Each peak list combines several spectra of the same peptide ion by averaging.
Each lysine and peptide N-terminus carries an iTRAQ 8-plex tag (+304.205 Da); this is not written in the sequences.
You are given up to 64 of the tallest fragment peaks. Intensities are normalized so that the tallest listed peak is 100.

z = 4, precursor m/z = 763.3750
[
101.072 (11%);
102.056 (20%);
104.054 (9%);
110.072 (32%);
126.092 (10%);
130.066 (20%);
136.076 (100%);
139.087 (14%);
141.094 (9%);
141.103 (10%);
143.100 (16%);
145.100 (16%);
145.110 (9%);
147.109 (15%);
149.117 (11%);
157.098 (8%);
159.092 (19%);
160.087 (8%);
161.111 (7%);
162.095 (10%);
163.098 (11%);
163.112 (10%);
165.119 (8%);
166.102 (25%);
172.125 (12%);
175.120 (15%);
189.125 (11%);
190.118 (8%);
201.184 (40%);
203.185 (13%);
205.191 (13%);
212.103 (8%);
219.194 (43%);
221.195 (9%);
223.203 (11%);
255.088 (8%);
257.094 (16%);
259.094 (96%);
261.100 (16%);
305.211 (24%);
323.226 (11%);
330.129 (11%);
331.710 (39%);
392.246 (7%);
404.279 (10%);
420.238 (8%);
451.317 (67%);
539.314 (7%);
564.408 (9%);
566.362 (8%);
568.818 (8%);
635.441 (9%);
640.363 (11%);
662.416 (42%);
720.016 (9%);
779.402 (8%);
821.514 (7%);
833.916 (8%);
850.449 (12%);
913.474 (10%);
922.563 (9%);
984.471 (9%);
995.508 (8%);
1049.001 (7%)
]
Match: SFTWSPYLNHEWDEEYPNK
Assignment confidence: 0.99
Formula: C128[13C]14H196N32[15N]2O41
Theoretical neutral mass: 3049.4708 Da
Matched intensity: 37%
Ion assignments:
102.056  Imm-E
110.072  Imm-H
136.076  Imm-Y
159.092  Imm-W
305.211  tag ion
331.710  y3^2
392.246  b1
451.317  y1
539.314  b2
640.363  b3
662.416  y3
833.916  b11^2
913.474  b5
984.471  b13^2
1049.001  b14^2

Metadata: The sample analysed here came from Escherichia coli. Precursors were fragmented using HCD.